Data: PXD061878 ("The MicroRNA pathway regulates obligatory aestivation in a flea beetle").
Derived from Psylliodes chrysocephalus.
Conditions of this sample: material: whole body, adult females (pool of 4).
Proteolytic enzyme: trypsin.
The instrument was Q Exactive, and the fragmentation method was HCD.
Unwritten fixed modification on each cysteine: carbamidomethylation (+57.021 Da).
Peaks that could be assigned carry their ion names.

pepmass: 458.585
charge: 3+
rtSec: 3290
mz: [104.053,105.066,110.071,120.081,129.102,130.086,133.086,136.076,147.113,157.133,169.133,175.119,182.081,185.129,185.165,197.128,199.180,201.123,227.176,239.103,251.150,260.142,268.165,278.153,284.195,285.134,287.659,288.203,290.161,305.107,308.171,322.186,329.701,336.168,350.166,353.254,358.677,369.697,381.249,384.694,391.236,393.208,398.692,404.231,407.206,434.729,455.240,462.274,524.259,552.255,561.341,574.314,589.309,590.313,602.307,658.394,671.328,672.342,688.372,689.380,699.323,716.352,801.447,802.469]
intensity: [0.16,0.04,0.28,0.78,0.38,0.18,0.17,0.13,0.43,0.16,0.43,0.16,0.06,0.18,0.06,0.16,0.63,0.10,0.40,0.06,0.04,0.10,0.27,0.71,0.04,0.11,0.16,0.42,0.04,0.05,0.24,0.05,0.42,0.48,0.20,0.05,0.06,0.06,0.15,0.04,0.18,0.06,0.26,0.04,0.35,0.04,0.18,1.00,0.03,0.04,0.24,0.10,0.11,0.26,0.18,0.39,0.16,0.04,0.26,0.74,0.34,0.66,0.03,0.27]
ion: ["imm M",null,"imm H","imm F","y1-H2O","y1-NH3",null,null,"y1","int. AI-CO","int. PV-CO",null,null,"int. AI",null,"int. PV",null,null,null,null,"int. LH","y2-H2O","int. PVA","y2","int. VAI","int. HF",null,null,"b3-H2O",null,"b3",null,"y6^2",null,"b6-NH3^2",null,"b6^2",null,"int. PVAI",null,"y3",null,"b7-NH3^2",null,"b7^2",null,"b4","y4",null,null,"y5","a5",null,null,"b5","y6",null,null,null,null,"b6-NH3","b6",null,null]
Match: GLHFFNPVAIMK (high, 99%)
Mods: none | Theoretical neutral mass: 1372.7326 Da | Intensity explained: 64% | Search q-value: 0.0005 | Source protein: 3-hydroxyacyl-CoA dehydrogenase (PSYICH_LOCUS1880, A0A9P0CG67)